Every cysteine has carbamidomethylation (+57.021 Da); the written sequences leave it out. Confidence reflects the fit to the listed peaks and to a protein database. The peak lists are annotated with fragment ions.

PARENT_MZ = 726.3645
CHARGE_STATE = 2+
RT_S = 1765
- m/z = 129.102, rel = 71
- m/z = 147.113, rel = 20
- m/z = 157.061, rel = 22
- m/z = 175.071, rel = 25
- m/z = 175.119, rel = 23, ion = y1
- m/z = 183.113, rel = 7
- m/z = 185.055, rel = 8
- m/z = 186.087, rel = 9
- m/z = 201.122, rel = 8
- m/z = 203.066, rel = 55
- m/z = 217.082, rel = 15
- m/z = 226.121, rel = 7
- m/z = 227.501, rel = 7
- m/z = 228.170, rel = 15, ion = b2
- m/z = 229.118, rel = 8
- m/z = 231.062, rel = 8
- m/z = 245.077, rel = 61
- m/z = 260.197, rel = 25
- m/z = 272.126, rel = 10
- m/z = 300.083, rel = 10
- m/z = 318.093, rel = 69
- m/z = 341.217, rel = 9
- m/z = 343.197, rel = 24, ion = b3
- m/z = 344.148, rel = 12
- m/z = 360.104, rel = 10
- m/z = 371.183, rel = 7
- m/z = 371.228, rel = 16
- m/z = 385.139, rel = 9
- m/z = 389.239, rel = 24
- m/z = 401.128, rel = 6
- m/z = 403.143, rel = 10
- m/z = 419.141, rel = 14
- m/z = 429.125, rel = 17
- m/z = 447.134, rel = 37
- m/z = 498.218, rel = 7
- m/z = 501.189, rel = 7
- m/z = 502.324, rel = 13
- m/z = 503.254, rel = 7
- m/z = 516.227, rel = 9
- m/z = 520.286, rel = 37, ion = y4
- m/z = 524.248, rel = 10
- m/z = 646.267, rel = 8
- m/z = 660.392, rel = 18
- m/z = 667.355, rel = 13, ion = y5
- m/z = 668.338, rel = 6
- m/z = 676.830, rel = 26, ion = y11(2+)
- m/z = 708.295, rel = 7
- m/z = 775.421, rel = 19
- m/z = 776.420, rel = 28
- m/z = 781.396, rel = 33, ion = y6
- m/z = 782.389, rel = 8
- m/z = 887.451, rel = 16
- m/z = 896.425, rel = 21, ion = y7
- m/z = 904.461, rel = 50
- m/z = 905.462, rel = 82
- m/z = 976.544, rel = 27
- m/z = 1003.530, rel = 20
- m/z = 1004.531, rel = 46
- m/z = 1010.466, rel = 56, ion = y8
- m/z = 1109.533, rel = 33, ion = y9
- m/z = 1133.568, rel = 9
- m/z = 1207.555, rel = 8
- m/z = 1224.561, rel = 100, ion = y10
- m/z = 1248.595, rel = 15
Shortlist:
- VKDVNDNFPTFR (near certain)
Modifications: none | Theoretical neutral mass: 1450.7205 Da | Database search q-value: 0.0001 | Protein: Desmoglein 3 (DSG3, E1BM91) | Protein positions: 256-267 | Species: Bos taurus | Observed mass: 1450.714 Da | Stretches of unproven order: P9-F11
Likely interfering peptide: SDDEVEDSAIELK (2+, m/z 725.33): y1 147.113, b2 203.066, y2 260.197, b3 318.093, y3 389.239, b4 447.134, y4 502.324, y6 660.392, y7 775.421, y8 904.461, y9 1003.530

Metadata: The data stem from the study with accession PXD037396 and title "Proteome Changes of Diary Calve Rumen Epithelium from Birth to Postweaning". Sample from Bos taurus. Recorded for this sample: strain: Holstein; material: rumen epithelium. Digestion was done with trypsin. The mass spectrometer used was Q Exactive HF, with HCD as the fragmentation method.